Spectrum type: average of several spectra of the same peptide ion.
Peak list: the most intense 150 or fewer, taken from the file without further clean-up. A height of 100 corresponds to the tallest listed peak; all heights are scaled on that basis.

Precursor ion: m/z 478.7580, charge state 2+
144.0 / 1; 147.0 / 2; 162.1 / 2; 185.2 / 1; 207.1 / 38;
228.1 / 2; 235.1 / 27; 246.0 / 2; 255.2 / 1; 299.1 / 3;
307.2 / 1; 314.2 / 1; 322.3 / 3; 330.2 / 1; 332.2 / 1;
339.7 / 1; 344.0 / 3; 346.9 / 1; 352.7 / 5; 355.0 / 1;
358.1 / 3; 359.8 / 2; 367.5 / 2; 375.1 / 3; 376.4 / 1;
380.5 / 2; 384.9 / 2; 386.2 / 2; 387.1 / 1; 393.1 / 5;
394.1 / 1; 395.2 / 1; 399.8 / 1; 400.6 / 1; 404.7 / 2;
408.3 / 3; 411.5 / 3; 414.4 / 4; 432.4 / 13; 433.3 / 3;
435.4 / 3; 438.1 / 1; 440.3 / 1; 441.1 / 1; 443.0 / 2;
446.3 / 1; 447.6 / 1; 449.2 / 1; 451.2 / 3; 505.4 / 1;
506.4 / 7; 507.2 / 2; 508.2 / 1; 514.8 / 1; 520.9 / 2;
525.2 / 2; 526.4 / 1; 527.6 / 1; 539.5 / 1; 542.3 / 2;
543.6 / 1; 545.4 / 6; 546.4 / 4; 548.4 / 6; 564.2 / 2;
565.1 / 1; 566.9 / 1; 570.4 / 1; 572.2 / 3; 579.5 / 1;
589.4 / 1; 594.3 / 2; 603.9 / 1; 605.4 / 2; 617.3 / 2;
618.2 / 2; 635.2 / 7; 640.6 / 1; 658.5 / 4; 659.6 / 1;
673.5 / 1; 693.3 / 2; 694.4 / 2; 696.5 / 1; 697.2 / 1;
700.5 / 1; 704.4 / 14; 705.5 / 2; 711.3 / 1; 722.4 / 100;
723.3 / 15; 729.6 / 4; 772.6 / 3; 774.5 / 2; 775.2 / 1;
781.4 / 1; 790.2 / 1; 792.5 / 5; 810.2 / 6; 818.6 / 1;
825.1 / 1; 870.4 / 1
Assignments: y2 246.0 | y3 393.1 | y4 506.4 | y6 722.4 | b2 235.1 | b3 322.3 | b4 451.2 | b5 564.2 | y5-18 617.3 | y6-18 704.4 | b6-18 693.3 | b7-18 792.5 | a2 207.1 | y3 13C 394.1 | y4 13C 507.2 | y6 13C 723.3
Leading candidate: SFSEIFVK
Conf.: 0.99
Elemental formula: C46H69N9O13
Monoisotopic mass: 955.5015 Da
Backbone bonds with an ion: 5 of 7
Species: Schizosaccharomyces pombe
Order not shown by the fragments: S1-F2, V7-K8

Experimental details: The sample analysed here came from Schizosaccharomyces pombe. The experiment used CID for fragmentation. Fragment masses are of low resolution, good to about 0.5 m/z.